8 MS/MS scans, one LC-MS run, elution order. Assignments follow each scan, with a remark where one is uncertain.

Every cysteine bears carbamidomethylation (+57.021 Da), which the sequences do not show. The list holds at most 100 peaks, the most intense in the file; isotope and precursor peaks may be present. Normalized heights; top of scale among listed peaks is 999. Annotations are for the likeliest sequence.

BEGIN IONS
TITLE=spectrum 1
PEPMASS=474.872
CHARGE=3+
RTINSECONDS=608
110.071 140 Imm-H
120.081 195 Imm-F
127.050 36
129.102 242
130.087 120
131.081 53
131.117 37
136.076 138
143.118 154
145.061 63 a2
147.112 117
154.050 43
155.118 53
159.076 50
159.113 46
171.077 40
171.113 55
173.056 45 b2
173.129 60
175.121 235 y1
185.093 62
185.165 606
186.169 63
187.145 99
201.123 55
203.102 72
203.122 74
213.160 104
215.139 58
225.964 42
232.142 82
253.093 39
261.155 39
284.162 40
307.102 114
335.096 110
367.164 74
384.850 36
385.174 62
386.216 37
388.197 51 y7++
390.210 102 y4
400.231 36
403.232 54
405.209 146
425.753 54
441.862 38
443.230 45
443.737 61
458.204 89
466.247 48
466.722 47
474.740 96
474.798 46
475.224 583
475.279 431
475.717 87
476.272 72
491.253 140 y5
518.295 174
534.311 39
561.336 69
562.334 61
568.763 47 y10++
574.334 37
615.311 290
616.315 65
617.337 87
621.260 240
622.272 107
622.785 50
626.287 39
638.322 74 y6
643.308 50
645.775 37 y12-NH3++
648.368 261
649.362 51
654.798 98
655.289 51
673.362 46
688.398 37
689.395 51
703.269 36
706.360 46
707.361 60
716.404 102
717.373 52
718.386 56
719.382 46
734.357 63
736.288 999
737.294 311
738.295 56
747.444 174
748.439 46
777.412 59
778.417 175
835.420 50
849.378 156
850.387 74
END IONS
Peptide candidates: {"N(+0.98)GNM(+15.99)VDHFTGASR": "85%", "another sequence or form": "15%"}

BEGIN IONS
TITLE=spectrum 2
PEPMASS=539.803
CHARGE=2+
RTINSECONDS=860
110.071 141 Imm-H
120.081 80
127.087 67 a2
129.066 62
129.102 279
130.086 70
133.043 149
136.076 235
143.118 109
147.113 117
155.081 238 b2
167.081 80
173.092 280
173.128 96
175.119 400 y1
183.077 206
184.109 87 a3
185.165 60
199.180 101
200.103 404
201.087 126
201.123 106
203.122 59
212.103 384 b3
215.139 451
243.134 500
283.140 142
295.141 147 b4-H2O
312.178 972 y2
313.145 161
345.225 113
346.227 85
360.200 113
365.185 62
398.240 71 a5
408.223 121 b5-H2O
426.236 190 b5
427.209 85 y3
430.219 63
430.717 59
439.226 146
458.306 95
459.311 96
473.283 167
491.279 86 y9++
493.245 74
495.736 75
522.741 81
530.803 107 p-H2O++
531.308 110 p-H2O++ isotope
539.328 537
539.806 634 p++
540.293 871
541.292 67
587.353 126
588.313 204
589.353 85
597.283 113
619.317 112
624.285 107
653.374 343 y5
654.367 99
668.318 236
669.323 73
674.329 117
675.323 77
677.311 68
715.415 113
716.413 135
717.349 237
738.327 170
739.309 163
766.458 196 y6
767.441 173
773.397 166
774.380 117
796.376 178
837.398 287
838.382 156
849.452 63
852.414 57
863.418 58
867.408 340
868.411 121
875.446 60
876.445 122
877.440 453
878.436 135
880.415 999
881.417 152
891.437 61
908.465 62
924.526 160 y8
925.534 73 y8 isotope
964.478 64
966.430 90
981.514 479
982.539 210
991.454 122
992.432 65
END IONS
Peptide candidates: {"PGGTLIIDHR": "99%"}

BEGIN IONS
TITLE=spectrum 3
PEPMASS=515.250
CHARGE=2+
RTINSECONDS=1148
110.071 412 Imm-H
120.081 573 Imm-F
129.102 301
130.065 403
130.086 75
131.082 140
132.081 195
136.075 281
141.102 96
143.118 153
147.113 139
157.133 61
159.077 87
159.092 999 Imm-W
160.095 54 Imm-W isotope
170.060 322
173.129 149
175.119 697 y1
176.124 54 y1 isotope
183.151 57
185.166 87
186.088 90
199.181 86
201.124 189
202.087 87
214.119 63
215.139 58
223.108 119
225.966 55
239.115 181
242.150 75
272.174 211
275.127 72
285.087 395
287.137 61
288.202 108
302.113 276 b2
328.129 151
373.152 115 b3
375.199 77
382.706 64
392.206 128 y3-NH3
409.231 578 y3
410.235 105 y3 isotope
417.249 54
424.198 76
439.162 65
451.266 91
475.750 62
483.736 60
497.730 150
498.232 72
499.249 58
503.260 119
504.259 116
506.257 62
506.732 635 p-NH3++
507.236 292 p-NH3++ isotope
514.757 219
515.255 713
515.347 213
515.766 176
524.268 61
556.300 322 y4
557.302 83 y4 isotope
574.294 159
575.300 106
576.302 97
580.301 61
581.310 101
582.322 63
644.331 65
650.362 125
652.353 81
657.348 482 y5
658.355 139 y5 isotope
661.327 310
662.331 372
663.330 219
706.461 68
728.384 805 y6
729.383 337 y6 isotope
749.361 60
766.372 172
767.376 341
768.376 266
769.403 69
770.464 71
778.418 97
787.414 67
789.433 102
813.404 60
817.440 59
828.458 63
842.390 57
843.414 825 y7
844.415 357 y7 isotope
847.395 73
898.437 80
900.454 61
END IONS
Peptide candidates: {"WDATFPHR": "99%"}

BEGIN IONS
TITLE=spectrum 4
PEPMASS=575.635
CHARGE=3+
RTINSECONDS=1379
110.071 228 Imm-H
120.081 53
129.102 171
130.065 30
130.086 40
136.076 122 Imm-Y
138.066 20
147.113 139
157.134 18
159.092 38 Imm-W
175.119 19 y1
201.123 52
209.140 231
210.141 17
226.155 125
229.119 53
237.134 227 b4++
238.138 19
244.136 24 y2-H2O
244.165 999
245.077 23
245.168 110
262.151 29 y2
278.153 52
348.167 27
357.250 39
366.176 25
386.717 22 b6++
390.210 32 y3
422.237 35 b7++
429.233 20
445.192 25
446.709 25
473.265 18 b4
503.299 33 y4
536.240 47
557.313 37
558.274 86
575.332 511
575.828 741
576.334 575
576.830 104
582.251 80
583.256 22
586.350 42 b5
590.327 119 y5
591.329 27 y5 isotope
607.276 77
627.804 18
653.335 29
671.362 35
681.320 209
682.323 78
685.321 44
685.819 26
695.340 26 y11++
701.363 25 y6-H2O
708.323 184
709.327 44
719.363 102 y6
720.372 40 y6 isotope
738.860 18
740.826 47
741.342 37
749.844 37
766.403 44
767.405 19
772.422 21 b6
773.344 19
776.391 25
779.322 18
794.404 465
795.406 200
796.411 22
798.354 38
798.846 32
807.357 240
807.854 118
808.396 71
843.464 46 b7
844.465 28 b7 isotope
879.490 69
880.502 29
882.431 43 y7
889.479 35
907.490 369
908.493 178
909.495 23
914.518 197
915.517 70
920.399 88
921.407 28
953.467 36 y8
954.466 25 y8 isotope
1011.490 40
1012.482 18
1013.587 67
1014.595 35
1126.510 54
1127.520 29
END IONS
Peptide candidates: {"VVHHLWAYESLQSR": "99%"}

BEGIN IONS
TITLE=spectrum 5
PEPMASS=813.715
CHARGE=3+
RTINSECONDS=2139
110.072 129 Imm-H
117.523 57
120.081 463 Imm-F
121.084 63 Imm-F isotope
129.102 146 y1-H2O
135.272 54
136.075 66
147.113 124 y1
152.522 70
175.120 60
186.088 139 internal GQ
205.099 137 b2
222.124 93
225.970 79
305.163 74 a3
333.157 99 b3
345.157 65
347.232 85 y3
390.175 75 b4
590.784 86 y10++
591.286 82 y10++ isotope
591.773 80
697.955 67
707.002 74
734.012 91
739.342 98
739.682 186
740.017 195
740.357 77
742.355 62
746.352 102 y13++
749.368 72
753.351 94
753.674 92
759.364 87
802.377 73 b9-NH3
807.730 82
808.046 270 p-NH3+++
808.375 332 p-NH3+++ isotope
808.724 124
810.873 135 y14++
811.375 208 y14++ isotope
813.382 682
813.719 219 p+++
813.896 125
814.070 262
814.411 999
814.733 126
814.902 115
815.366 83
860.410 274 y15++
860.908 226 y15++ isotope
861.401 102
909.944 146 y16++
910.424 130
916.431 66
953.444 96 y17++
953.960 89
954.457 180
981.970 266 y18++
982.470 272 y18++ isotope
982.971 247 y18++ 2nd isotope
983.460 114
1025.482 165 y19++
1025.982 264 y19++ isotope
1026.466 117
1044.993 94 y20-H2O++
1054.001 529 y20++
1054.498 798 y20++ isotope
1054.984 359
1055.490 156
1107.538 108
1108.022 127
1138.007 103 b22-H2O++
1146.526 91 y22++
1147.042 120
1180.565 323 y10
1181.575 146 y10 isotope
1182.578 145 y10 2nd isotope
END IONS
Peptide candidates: {"FGQGSGSVVESSHPCFDNVTSLK": "99%"}

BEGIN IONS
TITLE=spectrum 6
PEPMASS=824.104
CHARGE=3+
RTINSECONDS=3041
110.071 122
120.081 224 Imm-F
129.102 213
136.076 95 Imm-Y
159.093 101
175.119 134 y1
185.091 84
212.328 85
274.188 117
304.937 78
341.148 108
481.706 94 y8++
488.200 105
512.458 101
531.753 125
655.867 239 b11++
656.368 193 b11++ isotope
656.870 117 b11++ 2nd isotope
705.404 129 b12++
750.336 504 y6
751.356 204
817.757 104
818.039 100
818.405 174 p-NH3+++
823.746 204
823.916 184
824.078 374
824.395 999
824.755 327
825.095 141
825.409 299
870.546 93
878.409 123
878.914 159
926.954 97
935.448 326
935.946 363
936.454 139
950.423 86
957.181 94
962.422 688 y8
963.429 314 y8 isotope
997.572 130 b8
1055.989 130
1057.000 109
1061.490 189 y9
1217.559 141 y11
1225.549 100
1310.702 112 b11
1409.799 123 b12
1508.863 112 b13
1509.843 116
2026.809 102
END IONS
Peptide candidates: {"LLFRPLEQQQGVVPDPDAEYR": "85%", "another sequence or form": "15%"}

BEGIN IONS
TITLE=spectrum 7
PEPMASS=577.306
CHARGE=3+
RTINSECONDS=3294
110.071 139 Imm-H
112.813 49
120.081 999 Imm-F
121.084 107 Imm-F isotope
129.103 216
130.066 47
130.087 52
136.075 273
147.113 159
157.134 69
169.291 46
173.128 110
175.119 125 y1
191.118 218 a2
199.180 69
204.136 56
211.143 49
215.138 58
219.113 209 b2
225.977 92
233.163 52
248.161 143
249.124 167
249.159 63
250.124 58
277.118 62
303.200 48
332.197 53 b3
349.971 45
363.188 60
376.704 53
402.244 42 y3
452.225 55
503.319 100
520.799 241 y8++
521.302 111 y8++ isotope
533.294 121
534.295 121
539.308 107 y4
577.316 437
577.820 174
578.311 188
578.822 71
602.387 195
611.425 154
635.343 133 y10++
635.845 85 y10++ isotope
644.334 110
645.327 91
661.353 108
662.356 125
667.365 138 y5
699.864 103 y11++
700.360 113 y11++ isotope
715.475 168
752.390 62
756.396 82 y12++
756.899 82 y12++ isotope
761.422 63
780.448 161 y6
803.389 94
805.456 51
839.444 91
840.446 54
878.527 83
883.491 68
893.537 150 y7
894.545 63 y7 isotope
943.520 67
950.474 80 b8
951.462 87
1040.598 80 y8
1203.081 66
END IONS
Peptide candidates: {"FALENN(+0.98)FLLQHNIR": "60%", "FALEN(+0.98)NFLLQHNIR": "35%"}

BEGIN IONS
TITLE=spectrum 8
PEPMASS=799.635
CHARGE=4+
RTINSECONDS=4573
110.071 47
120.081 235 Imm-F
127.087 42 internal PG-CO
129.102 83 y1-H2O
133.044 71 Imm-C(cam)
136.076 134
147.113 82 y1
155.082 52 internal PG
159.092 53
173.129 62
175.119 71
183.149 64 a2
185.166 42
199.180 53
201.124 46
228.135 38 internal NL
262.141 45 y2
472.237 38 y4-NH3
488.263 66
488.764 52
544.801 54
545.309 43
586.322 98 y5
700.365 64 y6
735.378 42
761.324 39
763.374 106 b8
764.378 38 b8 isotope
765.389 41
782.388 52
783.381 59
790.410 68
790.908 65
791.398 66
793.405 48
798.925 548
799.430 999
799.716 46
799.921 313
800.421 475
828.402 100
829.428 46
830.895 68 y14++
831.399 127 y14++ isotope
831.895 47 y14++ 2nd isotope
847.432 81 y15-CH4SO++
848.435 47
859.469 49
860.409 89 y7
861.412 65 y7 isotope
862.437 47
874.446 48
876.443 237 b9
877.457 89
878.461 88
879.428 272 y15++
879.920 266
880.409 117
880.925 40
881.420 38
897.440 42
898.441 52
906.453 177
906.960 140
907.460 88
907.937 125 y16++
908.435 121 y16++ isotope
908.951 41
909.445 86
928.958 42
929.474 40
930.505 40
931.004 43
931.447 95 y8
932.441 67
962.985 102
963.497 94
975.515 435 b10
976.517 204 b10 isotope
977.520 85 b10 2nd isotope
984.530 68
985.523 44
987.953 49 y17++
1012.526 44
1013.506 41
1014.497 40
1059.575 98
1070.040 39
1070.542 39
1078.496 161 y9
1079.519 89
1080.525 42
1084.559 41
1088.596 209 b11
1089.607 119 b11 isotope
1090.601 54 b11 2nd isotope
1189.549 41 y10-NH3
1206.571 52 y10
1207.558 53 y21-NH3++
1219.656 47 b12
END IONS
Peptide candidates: {"LPPPGDDALVLMCGPPPM(+15.99)IQFACNPNLDK as its M+2 isotope": "90%"}

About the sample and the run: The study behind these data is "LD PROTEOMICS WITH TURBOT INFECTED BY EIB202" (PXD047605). This one is from Scophthalmus maximus. Sample details: material: liver lipid droplets; time: 48 hours post-injection; treatment: PBS injection (control). Enzymatic digestion was performed using trypsin. Instrument: Q Exactive HF, HCD.